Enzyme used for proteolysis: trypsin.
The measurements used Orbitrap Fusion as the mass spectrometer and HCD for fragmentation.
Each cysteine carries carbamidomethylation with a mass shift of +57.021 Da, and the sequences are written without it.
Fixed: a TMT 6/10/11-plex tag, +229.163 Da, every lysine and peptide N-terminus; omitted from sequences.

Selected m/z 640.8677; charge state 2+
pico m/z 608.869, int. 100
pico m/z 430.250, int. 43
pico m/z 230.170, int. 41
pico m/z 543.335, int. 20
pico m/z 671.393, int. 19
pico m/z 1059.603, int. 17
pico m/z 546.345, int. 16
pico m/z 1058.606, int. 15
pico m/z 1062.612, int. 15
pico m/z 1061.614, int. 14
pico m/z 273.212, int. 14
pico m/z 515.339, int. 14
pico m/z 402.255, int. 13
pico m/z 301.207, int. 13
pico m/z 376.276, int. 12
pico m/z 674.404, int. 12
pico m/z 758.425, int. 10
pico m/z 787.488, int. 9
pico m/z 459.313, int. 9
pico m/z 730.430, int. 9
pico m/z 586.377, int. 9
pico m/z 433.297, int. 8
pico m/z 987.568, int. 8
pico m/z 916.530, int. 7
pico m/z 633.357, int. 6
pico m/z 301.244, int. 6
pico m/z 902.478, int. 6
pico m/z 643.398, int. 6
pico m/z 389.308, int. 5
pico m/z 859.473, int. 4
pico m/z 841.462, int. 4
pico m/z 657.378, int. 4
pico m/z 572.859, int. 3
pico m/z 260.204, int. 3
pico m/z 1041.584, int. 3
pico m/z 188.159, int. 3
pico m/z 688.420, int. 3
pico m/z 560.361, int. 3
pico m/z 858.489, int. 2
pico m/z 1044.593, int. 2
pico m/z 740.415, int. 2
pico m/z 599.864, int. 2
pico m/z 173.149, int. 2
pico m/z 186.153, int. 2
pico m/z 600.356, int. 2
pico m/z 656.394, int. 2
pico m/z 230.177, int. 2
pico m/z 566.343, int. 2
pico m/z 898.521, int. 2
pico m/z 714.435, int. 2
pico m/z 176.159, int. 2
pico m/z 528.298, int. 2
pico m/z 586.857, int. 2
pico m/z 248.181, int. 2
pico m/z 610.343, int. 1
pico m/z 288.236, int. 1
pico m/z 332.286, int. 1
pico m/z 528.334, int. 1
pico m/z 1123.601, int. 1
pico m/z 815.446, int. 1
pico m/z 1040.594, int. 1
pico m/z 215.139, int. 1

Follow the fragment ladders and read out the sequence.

The precursor's neutral mass is 1279.721 Da, given m/z 640.8677 and charge 2+.

b series | from N-terminus | start H+ (1.007):
b1 301.207: +300.200 = A with the terminal +229.16
b2 430.250: +129.043 = E
b3 543.335: +113.085 = L/I
b4 671.393: +128.058 = Q
b5 758.425: +87.032 = S
Whole peptide (MH+, less water) minus the last b ion: 504.29 = a gap that may be K(+229.16) + M(+15.99) (this step gives no order)

Combined: AELQS[504.29]. These steps give only the mass of each gap. Read L as L or I.

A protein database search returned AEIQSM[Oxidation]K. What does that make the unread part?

504.29 Da is M[Oxidation]K[TMT6plex], whose residues add up to 504.293.
Total: 1279.721 Da calculated, 1279.721 Da from the precursor.

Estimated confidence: 99%
Fragment ions:
ion	m/z
whole tag	230.170
a1	273.212
b1	301.207
y1	376.276
a2	402.255
b2	430.250
y2-CH4SO	459.313
a3	515.339
b3	543.335
y3-CH4SO	546.345
p-CH4SO 2+	608.869
y3	610.343
a4	643.398
b4	671.393
y4-CH4SO	674.404
a5	730.430
b5-H2O	740.415
b5	758.425
y5-CH4SO	787.488
b6-CH4SO	841.462
y6-CH4SO	916.530